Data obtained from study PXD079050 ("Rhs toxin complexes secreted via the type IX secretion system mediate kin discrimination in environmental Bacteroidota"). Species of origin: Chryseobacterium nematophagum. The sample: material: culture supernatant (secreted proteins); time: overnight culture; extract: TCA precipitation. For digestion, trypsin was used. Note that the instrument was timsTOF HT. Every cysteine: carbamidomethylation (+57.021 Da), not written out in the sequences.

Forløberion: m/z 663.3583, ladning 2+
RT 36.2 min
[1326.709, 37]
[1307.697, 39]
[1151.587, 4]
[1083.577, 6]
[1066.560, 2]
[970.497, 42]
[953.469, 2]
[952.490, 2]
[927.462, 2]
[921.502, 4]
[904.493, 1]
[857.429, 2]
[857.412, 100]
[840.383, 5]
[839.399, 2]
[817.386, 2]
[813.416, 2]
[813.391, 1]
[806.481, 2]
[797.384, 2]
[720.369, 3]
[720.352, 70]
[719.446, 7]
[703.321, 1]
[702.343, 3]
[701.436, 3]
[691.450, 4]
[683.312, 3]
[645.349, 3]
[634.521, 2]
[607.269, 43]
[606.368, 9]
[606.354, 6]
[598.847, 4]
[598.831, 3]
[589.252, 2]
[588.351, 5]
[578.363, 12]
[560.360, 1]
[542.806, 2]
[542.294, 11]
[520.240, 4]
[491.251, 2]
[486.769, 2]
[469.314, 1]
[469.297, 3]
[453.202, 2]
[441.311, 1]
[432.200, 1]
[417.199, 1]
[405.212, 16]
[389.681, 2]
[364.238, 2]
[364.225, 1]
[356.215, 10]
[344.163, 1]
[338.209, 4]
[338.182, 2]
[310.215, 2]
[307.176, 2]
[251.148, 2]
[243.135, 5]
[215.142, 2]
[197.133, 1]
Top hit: ELLLHLSDTER
Certainty: very high
Other possibilities: n/a
Theoretical neutral mass: 1324.6987 Da
Error: +2.5 ppm
Explained intensity: 75%
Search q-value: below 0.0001
Neutral mass: 1324.702 Da
Assigned peaks: {"405.212": "y3", "520.240": "y4", "607.269": "y5", "720.352": "y6", "857.412": "y7", "970.497": "y8", "1083.577": "y9", "542.294": "y9^2", "598.831": "y10^2", "243.135": "b2", "356.215": "b3", "469.297": "b4", "606.354": "b5", "719.446": "b6", "806.481": "b7", "921.502": "b8", "1151.587": "b10", "589.252": "y5-H2O", "702.343": "y6-H2O", "703.321": "y6-NH3", "839.399": "y7-H2O", "840.383": "y7-NH3", "952.490": "y8-H2O", "953.469": "y8-NH3", "1066.560": "y9-NH3", "338.209": "b3-H2O", "588.351": "b5-H2O", "701.436": "b6-H2O", "215.142": "a2", "441.311": "a4", "578.363": "a5", "691.450": "a6", "251.148": "internal-LH", "338.182": "internal-HLS", "364.238": "internal-LLH", "417.199": "internal-LSDT"}